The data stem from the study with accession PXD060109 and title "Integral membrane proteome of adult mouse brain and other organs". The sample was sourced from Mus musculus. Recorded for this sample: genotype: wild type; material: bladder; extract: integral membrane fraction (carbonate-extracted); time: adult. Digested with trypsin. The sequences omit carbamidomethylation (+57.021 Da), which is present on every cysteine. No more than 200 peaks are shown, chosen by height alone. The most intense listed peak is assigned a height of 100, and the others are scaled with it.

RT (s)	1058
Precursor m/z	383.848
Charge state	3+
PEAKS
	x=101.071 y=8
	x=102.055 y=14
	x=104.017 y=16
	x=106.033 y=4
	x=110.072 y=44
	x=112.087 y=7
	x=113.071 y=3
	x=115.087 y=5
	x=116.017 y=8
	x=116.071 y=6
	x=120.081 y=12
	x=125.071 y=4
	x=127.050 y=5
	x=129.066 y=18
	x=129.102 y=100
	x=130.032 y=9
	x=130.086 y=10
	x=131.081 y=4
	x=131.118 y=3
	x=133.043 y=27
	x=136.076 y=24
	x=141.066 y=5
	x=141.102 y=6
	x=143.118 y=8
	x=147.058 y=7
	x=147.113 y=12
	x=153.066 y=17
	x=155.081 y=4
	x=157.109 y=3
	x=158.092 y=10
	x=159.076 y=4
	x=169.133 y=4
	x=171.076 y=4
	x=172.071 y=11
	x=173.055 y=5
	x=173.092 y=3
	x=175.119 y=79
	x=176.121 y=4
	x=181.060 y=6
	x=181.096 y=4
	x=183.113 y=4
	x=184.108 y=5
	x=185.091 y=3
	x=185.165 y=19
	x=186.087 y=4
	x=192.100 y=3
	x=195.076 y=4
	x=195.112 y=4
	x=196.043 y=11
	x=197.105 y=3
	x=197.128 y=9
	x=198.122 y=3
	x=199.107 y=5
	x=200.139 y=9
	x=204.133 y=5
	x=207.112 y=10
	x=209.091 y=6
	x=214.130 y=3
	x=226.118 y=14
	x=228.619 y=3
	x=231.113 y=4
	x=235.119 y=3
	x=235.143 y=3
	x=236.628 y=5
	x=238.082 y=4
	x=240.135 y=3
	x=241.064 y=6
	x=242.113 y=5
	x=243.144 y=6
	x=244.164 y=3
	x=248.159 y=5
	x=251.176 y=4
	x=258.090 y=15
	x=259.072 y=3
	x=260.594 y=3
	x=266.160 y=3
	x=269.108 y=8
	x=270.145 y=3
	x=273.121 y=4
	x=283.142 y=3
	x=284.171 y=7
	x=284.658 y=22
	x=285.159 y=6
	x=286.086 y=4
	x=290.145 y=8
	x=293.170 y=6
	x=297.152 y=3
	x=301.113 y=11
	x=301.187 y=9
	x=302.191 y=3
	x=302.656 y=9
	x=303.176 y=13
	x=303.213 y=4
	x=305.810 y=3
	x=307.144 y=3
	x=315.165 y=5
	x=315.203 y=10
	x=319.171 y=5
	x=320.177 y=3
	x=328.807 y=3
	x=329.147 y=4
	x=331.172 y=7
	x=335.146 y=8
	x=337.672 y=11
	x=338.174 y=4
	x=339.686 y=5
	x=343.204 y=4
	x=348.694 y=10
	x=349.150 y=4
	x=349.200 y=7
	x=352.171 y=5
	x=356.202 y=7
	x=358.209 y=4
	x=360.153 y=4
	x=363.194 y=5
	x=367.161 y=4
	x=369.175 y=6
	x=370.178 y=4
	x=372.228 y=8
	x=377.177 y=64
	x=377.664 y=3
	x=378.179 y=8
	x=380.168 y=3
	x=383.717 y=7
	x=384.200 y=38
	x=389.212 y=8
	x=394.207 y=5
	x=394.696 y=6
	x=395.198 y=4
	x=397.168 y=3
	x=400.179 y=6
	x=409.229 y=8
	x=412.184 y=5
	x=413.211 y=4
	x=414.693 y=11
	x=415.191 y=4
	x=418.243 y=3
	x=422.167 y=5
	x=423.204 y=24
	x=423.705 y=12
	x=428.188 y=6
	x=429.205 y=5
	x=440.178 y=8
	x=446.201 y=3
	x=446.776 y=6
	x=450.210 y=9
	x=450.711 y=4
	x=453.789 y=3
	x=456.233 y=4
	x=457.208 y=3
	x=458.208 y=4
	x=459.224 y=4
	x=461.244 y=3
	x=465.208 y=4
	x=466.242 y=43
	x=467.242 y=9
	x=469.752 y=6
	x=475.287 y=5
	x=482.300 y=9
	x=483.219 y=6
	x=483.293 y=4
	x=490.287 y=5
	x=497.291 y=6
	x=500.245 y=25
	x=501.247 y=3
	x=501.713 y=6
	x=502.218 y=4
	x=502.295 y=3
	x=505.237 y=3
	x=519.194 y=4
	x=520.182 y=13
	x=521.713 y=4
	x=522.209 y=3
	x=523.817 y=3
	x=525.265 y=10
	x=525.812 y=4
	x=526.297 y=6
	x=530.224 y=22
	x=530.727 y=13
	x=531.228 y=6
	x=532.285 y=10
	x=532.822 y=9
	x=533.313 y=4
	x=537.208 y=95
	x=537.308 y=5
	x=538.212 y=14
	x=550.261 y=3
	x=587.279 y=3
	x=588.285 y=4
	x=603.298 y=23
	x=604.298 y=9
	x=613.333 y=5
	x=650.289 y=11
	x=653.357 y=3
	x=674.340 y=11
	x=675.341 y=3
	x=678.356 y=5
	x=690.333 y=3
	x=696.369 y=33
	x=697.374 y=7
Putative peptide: AKDGQICSDR - 98%
Mods: only the fixed ones
Molecular formula: C44H76N16O18S
Explained intensity: 25%
Cleavages seen: 7 of 9
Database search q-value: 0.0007
Protein match: Integrin beta-5 (Itgb5, O70309)
Taxon: Mus musculus
Observed mass: 1148.522 Da
Stretches of unproven order: A1-K2, G4-Q5
Ions assigned:
mz,ion
537.21,y4
175.12,y1
377.18,y3
133.04,immonium C(cam)
500.25,b5
538.21,y4 M+1
520.18,y4-NH3
650.29,y5
301.11,int. DGQ
158.09,y1-NH3
200.14,b2
101.07,immonium Q
378.18,y3 M+1
269.11,y4++
290.15,y2
112.09,immonium R-NH3
483.22,b5-NH3
613.33,b6
242.11,b5-NH3++
315.17,b3
519.19,y4-H2O
360.15,y3-NH3
176.12,y1 M+1
273.12,y2-NH3
183.11,b2-NH3
501.25,b5 M+1
157.11,y1-H2O
297.15,b3-H2O
260.59,y4-NH3++